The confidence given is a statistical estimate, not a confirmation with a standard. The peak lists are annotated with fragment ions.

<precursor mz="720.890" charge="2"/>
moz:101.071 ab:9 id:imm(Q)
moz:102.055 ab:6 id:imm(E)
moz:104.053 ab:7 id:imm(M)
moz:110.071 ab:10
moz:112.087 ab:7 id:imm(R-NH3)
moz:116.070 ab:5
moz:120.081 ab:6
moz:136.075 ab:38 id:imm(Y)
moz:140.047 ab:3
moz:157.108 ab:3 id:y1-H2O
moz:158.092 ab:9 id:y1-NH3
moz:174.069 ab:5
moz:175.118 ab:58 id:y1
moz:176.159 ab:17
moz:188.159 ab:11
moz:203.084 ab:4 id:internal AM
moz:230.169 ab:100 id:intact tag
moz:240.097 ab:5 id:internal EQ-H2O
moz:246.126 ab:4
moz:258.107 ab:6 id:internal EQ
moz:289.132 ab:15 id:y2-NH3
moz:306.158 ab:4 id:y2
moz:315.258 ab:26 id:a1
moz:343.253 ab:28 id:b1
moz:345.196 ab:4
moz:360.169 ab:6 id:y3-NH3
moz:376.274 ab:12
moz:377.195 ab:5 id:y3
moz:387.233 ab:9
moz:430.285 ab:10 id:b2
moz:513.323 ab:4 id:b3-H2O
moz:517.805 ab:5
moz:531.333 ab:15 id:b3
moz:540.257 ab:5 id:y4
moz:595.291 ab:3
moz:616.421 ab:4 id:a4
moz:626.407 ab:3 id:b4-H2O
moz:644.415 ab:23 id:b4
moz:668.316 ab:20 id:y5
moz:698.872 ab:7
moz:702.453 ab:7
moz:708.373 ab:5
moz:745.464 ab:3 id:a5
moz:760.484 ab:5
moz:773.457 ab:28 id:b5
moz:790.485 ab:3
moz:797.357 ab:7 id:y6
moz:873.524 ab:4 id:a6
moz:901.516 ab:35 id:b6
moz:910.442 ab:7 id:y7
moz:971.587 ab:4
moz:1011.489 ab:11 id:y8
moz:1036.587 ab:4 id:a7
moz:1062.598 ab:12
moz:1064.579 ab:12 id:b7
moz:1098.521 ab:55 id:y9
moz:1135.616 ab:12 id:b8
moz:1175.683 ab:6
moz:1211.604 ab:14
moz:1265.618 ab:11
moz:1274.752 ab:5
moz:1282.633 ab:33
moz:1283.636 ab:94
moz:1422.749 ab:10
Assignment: (+229.16)-ISTIEQYAMR (99%)
Calculated mass: 1439.7645 Da
Matched intensity: 66%
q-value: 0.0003
From protein: T-complex protein 1 subunit epsilon (NEMVEDRAFT_v1g233945, A7RGP0)
Measured neutral mass: 1439.765 Da

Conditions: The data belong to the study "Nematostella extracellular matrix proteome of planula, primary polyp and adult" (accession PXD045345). The analysed material came from Nematostella vectensis. The sample: material: decellularized mesoglea (extracellular matrix). Digested with trypsin. The spectra were recorded on Q Exactive.